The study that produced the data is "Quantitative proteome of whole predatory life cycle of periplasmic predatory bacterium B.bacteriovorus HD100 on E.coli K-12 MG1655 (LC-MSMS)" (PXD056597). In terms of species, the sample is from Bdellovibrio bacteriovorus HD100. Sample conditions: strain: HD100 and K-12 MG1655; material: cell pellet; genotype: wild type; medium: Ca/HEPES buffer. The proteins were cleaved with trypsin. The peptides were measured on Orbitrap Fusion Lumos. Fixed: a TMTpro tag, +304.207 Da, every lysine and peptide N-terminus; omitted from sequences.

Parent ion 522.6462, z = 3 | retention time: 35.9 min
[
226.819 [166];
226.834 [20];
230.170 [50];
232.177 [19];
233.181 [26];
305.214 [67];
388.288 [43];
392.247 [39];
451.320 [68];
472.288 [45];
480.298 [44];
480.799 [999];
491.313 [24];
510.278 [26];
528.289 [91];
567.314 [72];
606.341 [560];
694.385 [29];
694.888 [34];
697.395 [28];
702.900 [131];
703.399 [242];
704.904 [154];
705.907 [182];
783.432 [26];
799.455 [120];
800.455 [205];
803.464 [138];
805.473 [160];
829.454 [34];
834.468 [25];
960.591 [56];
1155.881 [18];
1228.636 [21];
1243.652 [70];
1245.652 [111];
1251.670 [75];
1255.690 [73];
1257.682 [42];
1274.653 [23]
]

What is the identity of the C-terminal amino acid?
Lysine [K].

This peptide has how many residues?
The peptide has 9 residues.

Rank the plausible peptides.
SVDPAANRK (confidence 98%)

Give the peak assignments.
{"305.214": "intact tag", "392.247": "b1", "451.320": "y1", "472.288": "y6-NH3++", "480.799": "y6++", "491.313": "b2", "510.278": "int(PAANR)", "606.341": "b3", "703.399": "b4", "960.591": "y6"}